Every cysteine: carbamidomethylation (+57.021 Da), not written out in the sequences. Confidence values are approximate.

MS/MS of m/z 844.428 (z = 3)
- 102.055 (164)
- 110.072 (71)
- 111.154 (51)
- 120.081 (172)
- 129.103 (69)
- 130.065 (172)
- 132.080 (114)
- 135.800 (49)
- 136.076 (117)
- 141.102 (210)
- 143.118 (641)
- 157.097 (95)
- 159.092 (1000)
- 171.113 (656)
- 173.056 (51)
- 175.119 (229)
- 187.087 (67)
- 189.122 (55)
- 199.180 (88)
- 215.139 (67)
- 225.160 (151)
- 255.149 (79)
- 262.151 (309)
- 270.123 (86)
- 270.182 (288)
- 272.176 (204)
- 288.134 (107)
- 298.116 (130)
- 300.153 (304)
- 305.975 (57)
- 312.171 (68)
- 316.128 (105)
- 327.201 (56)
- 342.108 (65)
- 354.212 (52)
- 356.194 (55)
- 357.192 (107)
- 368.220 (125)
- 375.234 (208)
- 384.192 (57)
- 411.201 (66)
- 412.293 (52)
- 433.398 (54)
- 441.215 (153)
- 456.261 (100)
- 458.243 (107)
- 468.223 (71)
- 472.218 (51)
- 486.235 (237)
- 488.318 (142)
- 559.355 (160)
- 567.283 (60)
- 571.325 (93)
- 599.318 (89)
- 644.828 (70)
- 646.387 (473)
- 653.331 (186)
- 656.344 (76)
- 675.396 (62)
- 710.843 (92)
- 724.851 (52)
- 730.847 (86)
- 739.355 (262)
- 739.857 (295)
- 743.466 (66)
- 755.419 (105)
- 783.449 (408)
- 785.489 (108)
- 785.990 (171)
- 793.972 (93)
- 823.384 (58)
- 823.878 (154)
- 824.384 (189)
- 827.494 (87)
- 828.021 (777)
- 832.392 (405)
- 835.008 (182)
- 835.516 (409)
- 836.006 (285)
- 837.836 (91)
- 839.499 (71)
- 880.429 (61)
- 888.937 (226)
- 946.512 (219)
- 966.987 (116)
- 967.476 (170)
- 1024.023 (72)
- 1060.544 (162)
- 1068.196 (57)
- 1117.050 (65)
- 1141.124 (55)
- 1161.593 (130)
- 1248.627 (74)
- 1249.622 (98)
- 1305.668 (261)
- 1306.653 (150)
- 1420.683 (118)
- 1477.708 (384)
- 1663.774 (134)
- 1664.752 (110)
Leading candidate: GLEWLGVIWGDGSTNYHSALISR
Probability correct: 0.99
Competing matches: none found
Formula: C115H171N31O34
Calculated monoisotopic mass: 2530.2605 Da
Matched intensity: 65%
Backbone bonds with an ion: 21 of 22
Assignments: 159.09 -> imm W; 171.11 -> b2; 143.12 -> a2; 646.39 -> y6; 783.45 -> y7; 832.39 -> y15++; 1477.71 -> y14; 262.15 -> y2; 300.15 -> b3; 739.86 -> y14++ iso1; 270.18 -> int. LGV; 739.36 -> y14++; 1305.67 -> y12; 486.24 -> b4; 175.12 -> y1; 888.94 -> y16++; 946.51 -> y8; 375.23 -> y3; 824.38 -> y15-NH3++ iso1; 653.33 -> y12++; 102.06 -> imm E; 1060.54 -> y9; 559.36 -> y5; 823.88 -> y15-NH3++; 488.32 -> y4; 1663.77 -> y15; 1161.59 -> y10; 298.12 -> int. EW-H2O; 1420.68 -> y13; 136.08 -> imm Y; 966.99 -> y18++; 357.19 -> int. WLG; 458.24 -> a4; 288.13 -> int. EW-CO; 316.13 -> int. EW; 755.42 -> b7; 456.26 -> int. WLGV; 1249.62 -> y11 iso1; 157.10 -> int. GV; 571.33 -> a5; 710.84 -> y13++; 599.32 -> b5; 730.85 -> y14-NH3++; 656.34 -> b6; 1248.63 -> y11; 110.07 -> imm H; 468.22 -> b4-H2O; 644.83 -> y12-NH3++; 129.10 -> int. GV-CO; 880.43 -> y16-NH3++; 823.38 -> y15-H2O++; 472.22 -> int. IWGD; 173.06 -> int. GD

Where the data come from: Digestion protease: trypsin. Acquisition details: instrument Q Exactive HF, fragmentation HCD.